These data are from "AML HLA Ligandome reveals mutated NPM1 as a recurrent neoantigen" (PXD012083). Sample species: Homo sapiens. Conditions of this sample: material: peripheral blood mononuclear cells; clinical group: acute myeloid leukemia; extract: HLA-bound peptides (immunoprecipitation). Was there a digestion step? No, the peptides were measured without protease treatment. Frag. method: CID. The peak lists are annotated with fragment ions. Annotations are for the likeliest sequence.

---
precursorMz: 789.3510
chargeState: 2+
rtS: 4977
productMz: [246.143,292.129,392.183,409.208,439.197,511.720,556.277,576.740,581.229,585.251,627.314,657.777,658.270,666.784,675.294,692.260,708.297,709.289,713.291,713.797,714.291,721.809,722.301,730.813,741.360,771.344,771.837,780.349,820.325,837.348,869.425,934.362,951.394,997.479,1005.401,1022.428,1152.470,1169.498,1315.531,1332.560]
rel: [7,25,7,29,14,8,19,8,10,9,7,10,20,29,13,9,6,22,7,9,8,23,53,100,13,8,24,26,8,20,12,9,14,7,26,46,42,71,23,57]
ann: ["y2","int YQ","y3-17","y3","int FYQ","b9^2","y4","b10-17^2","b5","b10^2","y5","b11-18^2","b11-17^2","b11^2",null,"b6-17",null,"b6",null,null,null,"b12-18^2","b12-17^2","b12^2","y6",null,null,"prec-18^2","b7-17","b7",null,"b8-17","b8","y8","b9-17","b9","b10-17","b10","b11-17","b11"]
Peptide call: QHDEAQQNAFYQV
Confidence in the match: 99%
Also possible: none
PTMs: none
Chemical formula: C68H96N20O24
Theoretical neutral mass: 1576.6906 Da
Intensity explained: 90%
Backbone bonds with an ion: 8 of 12
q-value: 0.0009
Protein match: Immunoglobulin G-binding protein A (spa, P38507)
Location: 38-50
Taxon: Staphylococcus aureus